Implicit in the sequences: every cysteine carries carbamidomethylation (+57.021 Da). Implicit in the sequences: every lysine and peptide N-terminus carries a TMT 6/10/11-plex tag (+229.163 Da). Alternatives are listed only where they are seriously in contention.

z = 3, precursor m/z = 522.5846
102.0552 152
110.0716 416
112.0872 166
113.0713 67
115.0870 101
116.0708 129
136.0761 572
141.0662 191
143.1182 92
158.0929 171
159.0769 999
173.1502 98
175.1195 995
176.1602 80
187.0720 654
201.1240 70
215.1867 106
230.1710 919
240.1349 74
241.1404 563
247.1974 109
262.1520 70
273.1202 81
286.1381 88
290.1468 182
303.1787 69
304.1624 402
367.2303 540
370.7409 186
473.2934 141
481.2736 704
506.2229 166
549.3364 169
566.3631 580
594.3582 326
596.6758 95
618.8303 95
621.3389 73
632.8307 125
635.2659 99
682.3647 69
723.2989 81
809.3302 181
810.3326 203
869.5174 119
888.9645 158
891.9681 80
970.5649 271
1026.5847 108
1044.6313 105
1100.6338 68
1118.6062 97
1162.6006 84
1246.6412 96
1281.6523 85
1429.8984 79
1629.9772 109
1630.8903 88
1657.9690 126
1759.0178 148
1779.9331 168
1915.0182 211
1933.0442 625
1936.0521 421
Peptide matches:
* HNLYSSESEDR 99%
Modifications: only the fixed ones; Mass error: -0.1 ppm; Share of listed intensity explained: 46%; Backbone bonds with an ion: 8 of 10; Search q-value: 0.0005; Protein match: Nicotinamide/nicotinic acid mononucleotide adenylyltransferase 1 (NMNAT1, Q9HAN9); Organism: Homo sapiens; Observed mass: 1564.732 Da; Order not shown by the fragments: S8-E9
Fragment annotation: 102.06 (immonium E) | 110.07 (immonium H) | 112.09 (immonium R-NH3) | 136.08 (immonium Y) | 158.09 (y1-NH3) | 175.12 (y1) | 230.17 (tag ion) | 241.14 (b2²⁺) | 273.12 (y2-NH3) | 290.15 (y2) | 367.23 (b1) | 481.27 (b2) | 506.22 (y4) | 566.36 (a3) | 594.36 (b3) | 635.27 (y5) | 809.33 (y7)

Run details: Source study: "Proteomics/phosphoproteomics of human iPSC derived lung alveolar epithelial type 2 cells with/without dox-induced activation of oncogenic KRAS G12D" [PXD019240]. The sample was obtained from Homo sapiens. The sample: strain: iPSC line with NKX2-1 GFP and SFTPC tdTomato reporters; material: iPSC-derived alveolar epithelial type 2 cells; genotype: doxycycline-inducible KRAS G12D in AAVS1; extract: whole proteome; tmt mix: doxycycline vs vehicle. The peptides come from proteins digested with trypsin. Mass spectrometer: Q Exactive HF-X. Peaks come from MaxQuant's processed lists, in which most multiply charged fragments are given as 1+.